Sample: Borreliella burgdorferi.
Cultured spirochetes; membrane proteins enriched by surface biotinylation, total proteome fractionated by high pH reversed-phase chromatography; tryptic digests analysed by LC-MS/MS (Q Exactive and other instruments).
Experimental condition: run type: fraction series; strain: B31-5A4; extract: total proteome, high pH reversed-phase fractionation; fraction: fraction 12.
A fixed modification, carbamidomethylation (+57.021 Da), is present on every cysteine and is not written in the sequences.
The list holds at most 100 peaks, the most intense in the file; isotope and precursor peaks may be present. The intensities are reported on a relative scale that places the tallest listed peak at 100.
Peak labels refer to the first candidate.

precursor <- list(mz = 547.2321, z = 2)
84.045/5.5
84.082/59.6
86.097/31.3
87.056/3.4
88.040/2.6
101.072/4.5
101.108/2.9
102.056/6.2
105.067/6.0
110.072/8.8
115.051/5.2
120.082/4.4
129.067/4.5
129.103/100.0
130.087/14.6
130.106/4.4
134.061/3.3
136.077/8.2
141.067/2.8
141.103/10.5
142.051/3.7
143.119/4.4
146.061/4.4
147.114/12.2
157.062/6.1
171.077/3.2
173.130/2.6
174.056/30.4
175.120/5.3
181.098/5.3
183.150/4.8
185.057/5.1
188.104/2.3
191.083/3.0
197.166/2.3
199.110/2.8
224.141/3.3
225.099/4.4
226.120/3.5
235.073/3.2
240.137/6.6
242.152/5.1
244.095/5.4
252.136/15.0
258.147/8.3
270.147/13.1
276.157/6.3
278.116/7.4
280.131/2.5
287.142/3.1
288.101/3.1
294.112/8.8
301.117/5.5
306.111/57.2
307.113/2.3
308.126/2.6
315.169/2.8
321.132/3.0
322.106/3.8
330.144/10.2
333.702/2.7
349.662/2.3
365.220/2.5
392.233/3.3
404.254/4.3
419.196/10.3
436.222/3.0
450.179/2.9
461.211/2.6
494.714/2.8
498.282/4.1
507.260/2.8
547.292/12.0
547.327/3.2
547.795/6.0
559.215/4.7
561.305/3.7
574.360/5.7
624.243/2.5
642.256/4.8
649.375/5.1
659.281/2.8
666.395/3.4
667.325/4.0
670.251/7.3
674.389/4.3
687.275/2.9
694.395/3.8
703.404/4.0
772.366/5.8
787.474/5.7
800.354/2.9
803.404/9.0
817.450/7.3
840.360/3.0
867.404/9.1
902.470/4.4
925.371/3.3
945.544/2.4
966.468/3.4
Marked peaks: none
Suggested sequence: unidentified
Observed mass: 1092.450 Da